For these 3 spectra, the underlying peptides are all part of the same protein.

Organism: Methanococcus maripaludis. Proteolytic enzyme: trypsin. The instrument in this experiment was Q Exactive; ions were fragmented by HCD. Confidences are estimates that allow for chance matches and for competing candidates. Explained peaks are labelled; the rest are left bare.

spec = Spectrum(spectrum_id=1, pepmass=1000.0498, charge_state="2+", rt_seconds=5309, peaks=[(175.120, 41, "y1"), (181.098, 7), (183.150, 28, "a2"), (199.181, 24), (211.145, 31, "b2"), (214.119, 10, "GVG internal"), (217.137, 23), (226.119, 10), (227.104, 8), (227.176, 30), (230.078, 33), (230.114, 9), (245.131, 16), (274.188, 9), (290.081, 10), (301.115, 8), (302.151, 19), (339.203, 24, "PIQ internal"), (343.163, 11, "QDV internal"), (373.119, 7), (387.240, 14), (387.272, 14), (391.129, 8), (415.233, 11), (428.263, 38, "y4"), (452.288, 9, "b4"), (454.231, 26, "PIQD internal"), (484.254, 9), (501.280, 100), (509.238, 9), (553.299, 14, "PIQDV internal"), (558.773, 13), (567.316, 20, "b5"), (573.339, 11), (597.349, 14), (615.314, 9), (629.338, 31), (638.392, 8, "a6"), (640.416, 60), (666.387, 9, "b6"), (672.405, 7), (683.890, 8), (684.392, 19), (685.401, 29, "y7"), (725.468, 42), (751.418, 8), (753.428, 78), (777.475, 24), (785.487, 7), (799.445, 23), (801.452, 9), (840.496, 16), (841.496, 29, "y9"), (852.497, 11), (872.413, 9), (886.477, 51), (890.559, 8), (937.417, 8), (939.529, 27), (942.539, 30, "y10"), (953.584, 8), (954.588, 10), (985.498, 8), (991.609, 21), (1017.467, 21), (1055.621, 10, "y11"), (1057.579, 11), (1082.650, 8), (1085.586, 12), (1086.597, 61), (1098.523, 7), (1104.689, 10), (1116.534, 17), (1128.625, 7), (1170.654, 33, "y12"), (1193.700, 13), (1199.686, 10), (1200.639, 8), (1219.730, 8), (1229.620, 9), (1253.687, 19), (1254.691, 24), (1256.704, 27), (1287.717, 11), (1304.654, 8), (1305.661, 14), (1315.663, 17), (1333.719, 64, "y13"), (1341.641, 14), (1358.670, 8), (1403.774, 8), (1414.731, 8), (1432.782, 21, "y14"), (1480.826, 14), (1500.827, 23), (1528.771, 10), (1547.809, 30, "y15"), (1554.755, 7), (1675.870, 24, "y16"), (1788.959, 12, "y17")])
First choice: LPIQDVYS[+27.9949]ITGVGTVPVGR
Estimated probability: 0.90
Close rivals: none

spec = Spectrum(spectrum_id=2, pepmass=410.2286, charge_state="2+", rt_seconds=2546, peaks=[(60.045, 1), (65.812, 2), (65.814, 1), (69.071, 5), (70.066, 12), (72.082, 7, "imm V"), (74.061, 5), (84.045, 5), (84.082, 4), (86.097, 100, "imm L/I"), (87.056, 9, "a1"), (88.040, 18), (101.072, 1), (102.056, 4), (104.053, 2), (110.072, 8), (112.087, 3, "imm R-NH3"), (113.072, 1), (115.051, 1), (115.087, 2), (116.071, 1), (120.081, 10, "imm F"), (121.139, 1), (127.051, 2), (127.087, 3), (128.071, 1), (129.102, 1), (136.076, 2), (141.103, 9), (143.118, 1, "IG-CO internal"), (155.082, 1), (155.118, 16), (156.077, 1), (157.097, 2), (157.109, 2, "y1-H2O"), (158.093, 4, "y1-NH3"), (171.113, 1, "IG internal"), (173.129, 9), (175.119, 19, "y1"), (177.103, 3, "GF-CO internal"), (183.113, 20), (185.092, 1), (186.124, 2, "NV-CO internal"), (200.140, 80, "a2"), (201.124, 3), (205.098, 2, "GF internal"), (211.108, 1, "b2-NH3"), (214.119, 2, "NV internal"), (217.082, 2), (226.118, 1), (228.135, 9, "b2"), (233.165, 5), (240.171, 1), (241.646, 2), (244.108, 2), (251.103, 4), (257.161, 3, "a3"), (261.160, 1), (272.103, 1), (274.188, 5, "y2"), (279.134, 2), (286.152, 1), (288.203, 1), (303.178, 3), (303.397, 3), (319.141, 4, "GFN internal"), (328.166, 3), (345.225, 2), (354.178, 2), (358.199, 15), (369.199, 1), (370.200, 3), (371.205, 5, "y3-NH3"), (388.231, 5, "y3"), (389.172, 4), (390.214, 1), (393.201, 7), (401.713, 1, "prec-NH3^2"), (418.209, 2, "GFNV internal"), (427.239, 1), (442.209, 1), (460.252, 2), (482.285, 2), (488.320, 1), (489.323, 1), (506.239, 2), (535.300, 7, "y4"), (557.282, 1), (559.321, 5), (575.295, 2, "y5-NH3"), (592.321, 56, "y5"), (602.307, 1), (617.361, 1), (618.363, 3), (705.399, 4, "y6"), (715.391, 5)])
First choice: NIGFNVR
Estimated probability: 0.99
Close rivals: none

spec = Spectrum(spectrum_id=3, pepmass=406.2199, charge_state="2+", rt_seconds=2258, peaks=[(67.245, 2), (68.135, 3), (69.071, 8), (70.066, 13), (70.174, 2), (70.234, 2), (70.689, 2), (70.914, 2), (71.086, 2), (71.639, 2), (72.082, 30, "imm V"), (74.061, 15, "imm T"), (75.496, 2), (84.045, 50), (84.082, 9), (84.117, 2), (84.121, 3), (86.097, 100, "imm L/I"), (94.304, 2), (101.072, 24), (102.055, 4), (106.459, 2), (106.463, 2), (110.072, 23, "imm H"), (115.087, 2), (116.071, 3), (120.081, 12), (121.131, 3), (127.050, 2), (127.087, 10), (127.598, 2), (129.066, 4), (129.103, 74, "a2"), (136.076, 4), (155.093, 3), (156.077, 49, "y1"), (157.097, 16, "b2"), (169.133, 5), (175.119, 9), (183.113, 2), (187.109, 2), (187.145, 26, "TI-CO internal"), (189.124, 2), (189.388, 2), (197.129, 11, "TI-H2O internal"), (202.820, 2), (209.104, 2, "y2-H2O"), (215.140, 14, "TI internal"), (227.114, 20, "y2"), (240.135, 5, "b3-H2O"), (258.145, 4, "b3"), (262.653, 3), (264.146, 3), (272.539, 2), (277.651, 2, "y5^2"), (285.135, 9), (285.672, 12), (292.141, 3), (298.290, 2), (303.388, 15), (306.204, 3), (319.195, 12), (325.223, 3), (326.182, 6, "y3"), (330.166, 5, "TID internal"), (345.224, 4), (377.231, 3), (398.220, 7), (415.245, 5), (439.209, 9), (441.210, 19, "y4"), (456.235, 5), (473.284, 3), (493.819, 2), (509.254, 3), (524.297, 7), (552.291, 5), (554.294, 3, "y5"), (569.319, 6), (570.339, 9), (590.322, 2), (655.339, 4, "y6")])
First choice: GVTIDVAH
Estimated probability: 0.99
Close rivals: none

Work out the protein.
Elongation factor 1-alpha (tuf, Q6LXI1).

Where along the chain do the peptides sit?
GVTIDVAH (70-77), LPIQDVYSITGVGTVPVGR (231-249), NIGFNVR (290-296).

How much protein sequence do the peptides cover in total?
34 of the 428 residues, or 8%.